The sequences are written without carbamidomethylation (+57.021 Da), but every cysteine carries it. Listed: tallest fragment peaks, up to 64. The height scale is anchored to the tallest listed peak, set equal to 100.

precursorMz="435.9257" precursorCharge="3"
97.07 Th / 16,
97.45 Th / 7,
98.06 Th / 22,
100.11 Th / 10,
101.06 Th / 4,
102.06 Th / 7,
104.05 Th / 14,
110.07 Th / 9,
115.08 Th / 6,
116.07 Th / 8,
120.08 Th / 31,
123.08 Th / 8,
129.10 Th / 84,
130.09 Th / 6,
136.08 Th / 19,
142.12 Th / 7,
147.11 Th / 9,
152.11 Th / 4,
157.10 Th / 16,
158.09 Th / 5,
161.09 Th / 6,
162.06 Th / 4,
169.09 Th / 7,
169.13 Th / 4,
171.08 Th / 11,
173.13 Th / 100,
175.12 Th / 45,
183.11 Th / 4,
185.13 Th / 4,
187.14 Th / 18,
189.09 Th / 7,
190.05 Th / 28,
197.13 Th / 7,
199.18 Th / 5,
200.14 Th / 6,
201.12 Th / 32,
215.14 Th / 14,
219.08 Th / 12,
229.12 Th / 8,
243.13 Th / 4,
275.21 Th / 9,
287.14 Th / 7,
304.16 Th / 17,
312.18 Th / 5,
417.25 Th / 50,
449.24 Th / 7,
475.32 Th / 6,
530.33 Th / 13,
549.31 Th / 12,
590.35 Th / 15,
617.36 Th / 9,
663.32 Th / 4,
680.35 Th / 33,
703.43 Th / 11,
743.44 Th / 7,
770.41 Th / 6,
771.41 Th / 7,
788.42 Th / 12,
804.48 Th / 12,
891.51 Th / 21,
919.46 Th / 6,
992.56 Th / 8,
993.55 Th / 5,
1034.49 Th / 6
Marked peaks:
mz,ion
173.13,a2
129.10,y1-H2O
201.12,b2
891.51,y8
590.35,y5
804.48,y7
703.43,y6
147.11,y1
275.21,y2
992.56,y9
130.09,y1-NH3
475.32,y4
183.11,b2-H2O
Best candidate: SLLTSTIN[Deamidated]SIKK
Estimated confidence: confident
Alternative assignments: n/a
Bonds covered: 9 of 11; Protein: Unconventional myosin-Va (Myo5a, Q99104); Protein positions: 1529-1540; Organism: Mus musculus; Order not fixed by the main ion series: S1-L2, S9-I10

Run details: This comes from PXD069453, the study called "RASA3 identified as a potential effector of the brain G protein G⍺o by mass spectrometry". Organism: Mus musculus. The sample was digested using trypsin. Recorded with HCD fragmentation (instrument: Q Exactive Plus).